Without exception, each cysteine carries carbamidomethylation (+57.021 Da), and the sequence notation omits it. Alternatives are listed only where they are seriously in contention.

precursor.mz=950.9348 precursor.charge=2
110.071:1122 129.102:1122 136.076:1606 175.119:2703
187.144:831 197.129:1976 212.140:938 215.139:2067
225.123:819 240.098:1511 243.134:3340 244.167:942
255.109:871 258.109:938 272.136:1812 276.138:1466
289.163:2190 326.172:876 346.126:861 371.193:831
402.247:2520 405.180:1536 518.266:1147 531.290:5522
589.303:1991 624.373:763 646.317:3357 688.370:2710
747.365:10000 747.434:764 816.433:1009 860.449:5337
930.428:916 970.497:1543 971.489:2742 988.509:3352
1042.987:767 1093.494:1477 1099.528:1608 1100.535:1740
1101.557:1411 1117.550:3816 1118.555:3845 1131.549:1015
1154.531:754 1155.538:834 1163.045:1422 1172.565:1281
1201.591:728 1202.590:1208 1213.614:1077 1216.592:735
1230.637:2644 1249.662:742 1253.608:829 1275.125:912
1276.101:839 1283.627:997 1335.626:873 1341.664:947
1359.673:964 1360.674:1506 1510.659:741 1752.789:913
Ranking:
1) KEY[Phospho]LEGLNLN[Deamidated]N[Deamidated]EINR, 75%
2) KEY[Phospho]LEGLN[Deamidated]LNN[Deamidated]EINR, 20%
Too few site-determining ions to place the modification firmly.
Neutral mass: 1899.855 Da
Identified fragments (best match):
Y immonium: 136.076
y1+: 175.119
y2-NH3+: 272.136
y2+: 289.163
y3+: 402.247
y4+: 531.290
y5+: 646.317
y9+: 1101.557

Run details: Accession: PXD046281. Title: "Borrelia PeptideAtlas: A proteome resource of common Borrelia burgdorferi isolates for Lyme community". The sample originates from Borreliella burgdorferi. Conditions of this sample: run type: fraction series; strain: B31-5A4; extract: total proteome, high pH reversed-phase fractionation; fraction: fraction 3.